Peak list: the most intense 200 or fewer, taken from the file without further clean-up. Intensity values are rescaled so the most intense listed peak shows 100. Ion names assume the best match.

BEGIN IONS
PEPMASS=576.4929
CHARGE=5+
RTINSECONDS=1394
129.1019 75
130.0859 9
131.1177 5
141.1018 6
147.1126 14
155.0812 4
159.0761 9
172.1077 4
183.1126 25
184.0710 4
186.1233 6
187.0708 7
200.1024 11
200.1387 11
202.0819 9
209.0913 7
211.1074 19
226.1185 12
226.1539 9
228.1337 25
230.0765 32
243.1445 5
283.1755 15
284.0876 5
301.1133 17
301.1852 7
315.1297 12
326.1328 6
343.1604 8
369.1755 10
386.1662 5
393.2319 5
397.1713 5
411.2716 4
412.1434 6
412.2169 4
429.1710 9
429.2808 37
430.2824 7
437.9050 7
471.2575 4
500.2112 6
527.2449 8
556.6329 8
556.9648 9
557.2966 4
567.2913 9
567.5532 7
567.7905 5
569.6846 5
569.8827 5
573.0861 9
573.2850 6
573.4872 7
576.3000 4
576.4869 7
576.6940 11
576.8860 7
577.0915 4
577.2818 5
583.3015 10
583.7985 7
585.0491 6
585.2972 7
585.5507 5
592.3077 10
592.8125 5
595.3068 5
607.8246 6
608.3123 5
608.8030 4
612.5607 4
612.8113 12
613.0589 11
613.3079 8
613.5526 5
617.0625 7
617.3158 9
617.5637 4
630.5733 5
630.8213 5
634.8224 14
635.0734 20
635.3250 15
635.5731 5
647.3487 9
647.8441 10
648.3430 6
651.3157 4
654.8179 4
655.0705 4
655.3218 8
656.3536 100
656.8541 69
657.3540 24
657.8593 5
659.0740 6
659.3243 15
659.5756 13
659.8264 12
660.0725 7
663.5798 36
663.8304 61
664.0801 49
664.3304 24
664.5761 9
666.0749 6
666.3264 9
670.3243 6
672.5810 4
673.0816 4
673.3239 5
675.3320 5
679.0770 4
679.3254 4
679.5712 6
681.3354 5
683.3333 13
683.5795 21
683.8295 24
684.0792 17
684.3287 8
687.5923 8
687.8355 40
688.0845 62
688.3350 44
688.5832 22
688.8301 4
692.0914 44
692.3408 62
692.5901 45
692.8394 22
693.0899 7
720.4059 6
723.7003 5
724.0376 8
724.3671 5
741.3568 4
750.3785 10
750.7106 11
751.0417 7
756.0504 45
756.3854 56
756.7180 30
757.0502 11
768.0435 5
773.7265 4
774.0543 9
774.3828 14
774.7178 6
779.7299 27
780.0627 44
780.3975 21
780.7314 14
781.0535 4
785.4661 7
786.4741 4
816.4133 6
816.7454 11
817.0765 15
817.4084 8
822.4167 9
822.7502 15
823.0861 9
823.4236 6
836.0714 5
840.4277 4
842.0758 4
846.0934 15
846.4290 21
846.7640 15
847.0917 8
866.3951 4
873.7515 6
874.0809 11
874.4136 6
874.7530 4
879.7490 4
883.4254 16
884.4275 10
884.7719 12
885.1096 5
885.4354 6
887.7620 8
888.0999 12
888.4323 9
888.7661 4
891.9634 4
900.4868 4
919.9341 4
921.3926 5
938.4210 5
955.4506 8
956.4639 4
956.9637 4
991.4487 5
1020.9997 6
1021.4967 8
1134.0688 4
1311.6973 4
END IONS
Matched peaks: -
ID: no reliable match

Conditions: Protease for the digest: trypsin. Precursors were fragmented using HCD.